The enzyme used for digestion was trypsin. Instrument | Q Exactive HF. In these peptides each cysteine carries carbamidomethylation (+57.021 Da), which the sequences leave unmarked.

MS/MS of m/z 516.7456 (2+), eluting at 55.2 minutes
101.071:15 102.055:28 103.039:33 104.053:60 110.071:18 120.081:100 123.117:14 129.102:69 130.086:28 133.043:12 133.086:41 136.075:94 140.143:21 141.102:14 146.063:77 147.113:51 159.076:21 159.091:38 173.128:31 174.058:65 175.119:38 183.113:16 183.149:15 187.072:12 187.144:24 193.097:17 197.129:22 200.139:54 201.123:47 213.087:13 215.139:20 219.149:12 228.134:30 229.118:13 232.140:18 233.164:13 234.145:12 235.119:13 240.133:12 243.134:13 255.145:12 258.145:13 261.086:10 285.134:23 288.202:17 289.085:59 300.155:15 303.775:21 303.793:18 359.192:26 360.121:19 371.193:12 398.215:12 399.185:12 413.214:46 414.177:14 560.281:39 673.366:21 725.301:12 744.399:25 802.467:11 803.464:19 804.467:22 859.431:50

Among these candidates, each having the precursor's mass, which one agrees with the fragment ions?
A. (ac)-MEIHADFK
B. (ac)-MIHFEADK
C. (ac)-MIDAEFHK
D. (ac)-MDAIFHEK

D. b and y ions matched: 3 for A, 3 for B, 4 for C and 9 for D.

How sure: 99%
Matched peaks:
m/z 147.113: y_1
m/z 413.214: y_3
m/z 560.281: y_4
m/z 673.366: y_5
m/z 744.399: y_6
m/z 859.431: y_7
m/z 174.058: b_1
m/z 289.085: b_2
m/z 360.121: b_3
m/z 129.102: y_1-H2O
m/z 130.086: y_1-NH3
m/z 258.145: y_2-H2O
m/z 146.063: a_1
m/z 261.086: a_2
m/z 300.155: DAI internal
m/z 414.177: FHE internal
m/z 102.055: imm. E
m/z 104.053: imm. M
m/z 110.071: imm. H
m/z 120.081: imm. F